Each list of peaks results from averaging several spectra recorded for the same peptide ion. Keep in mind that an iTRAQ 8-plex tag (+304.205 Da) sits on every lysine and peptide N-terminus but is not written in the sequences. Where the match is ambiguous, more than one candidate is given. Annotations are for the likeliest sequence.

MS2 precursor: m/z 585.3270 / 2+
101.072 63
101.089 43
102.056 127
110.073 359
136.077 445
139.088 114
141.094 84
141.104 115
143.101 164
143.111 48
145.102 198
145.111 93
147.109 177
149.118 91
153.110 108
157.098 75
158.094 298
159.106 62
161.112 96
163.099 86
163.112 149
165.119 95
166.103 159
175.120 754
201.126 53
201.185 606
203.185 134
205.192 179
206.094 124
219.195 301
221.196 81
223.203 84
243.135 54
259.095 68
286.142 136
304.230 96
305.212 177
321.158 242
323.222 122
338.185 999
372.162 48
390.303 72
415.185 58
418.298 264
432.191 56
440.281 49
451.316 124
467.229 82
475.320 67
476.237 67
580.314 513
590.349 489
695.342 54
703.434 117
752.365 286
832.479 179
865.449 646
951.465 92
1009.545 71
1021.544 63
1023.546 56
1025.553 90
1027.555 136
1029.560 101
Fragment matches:
m/z 102.06: E immonium
m/z 136.08: Y immonium
m/z 158.09: y1-17
m/z 175.12: y1
m/z 243.14: int IE
m/z 286.14: int GDI
m/z 305.21: cleaved tag
m/z 321.16: y2-17
m/z 338.19: y2
m/z 390.30: a1
m/z 415.19: int GDIE
m/z 418.30: b1
m/z 467.23: y3
m/z 475.32: b2
m/z 580.31: y4
m/z 590.35: b3
m/z 695.34: y5
m/z 703.43: b4
m/z 752.37: y6
m/z 832.48: b5
Plausible peptides:
* LGDIEYR, probability 99%
Mods: only the fixed ones; Matched intensity: 48%; Taxon: Escherichia coli; Residues whose order the peaks leave open: none

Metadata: The sample under study is from Escherichia coli. The peptide ions were fragmented by HCD.